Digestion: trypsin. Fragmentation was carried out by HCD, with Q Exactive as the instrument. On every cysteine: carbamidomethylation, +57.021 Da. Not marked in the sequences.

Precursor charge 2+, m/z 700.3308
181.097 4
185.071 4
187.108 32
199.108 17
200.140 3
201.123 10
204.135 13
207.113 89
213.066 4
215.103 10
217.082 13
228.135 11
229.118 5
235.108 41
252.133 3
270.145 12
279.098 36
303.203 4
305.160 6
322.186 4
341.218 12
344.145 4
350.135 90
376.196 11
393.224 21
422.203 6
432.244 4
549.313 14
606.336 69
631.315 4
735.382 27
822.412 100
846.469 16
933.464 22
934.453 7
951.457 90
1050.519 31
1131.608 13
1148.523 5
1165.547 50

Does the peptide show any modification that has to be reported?
No, none.

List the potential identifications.
  AYDVESEGGVAFR	99%

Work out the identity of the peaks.
int(DV-CO) (187.11), int(VE-CO) (201.12), a2 (207.11), int(DV) (215.10), int(ES) (217.08), int(GVA) (228.14), int(VE) (229.12), b2 (235.11), int(YD) (279.10), y2-NH3 (305.16), y2 (322.19), int(DVE) (344.15), b3 (350.14), y3-NH3 (376.20), y3 (393.22), y5 (549.31), y6 (606.34), y7 (735.38), y8 (822.41), y9 (951.46), y10 (1050.52), y11-NH3 (1148.52), y11 (1165.55)
Probable co-eluting peptide: TPAPTSPAFVEVGK [z=2] - b2 (199.11), y2 (204.14), b3 (270.15), y3 (303.20), y4 (432.24), y8 (846.47), y11 (1131.61)